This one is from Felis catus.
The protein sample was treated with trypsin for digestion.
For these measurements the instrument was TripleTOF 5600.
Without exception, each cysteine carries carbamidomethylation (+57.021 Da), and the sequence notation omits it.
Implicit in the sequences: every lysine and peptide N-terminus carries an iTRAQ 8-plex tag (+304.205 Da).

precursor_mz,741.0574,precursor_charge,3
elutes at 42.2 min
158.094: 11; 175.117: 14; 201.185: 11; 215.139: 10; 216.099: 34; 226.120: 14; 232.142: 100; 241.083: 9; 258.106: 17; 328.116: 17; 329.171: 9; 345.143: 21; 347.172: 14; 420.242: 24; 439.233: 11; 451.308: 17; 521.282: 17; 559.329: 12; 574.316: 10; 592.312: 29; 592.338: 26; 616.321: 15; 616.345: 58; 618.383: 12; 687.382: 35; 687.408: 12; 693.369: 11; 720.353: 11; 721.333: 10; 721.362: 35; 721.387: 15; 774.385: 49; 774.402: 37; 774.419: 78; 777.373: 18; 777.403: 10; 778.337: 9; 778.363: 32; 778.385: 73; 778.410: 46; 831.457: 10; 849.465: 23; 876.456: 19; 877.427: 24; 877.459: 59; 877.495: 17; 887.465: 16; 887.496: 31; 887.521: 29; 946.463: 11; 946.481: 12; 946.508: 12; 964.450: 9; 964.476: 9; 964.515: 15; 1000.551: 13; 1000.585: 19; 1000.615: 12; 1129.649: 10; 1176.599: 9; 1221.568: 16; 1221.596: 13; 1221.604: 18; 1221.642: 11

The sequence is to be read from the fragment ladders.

For precursor m/z 741.0574 and charge 3+: neutral mass 2220.150 Da.

y series read C-terminus first; origin at water plus a proton (19.018):
y1 175.117: +156.099 = R
y2 232.142: +57.025 = G
y3 347.172: +115.030 = D
y5 559.329: +212.157 = perhaps L/I + V (order unknown)
y6 616.345: +57.016 = G
y7 687.382: +71.037 = A
y8 774.402: +87.020 = S
y9 887.496: +113.094 = L/I
y10 1000.585: +113.089 = L/I
From the end of the y ladder to the whole peptide (MH+): 1220.57 = an unresolved gap

b ladder from the N-terminus, baseline proton = 1.007:
b1 420.242: +419.235 = D with the terminal +304.21
b2 521.282: +101.040 = T
b4 721.362: +200.080 = perhaps A + E (order unknown)
b5 778.385: +57.023 = G
b6 877.459: +99.074 = V
b7 964.476: +87.017 = S
b9 1221.596: +257.120 = perhaps A + W, or E + Q (order unknown)

These steps get as far as DT[200.080 Da]GVS[257.120 Da]LLSAG[212.157 Da]DGR, leaving the gaps open. Mass does not tell L from I, so L stands for either.

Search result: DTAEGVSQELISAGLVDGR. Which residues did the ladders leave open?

200.080 Da is AE, whose residues add up to 200.080.
257.120 Da is QE, whose residues add up to 257.101.
212.157 Da is LV, whose residues add up to 212.152.
Total: 2220.154 Da calculated, 2220.150 Da from the precursor.

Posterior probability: 0.99
Matched peaks:
158.094 y1-17
175.117 y1
216.099 internal SQ
232.142 y2
345.143 internal SQE
347.172 y3
420.242 b1
521.282 b2
559.329 y5
574.316 b3-18
616.345 y6
687.382 y7
721.362 b4
774.402 y8
778.385 b5
849.465 a6
877.459 b6
887.496 y9
946.481 b7-18
964.476 b7
1000.585 y10
1221.596 b9